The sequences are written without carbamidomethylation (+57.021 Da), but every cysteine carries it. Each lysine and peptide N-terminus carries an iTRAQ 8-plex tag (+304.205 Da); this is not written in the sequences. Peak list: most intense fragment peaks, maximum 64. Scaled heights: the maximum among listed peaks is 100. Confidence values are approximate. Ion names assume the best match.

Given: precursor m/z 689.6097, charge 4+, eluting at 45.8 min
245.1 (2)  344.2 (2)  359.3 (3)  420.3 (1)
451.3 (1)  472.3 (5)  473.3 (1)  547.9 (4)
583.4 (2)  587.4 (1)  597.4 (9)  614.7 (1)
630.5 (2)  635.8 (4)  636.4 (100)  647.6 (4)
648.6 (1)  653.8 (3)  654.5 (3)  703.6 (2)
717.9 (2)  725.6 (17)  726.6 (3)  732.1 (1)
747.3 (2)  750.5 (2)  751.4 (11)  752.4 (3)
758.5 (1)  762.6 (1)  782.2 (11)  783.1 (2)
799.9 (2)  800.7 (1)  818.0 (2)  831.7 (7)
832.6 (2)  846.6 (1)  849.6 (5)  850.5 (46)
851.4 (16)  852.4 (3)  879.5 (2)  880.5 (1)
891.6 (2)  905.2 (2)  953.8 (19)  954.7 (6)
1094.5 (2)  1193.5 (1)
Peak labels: 359.3: y3 +PSR, 472.3: y4 +L, 747.3: y6 +CD, 647.6: y8++ +NK, 725.6: y10++ +VG, 782.2: y11++ +L, 831.7: y12++ +V, 905.2: y13++ +M[+15.9949], 953.8: y14++ +P, 420.3: b1 +D, 636.4: b3 +SE, 751.4: b4 +D, 850.5: b5 +V, 597.4: b8++ +PM[+15.9949]V, 653.8: b9++ +L, 703.6: b10++ +V, 245.1: y2-NH3, 473.3: y4 M+1, 752.4: b4 M+1, 851.4: b5 M+1
Candidates, best first:
#1 DSEDVPM[+15.9949]VLVGNKCDLPSR: firm
PTMs: oxidation on M7; Molecular formula: C102[13C]14H195N31[15N]2O39S2; Explained intensity: 81%; Protein match: GTPase KRas (Kras, P08644); Position in protein: 105-123

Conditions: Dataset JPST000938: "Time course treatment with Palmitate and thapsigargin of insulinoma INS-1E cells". Sample species: Rattus rattus. Experimental condition: material: INS-1E insulinoma cells; strain: INS-1E. Enzymatic digestion was performed using trypsin. These are CID spectra acquired on LTQ Orbitrap Velos. Low-resolution MS/MS; allow 0.5 m/z on fragment masses.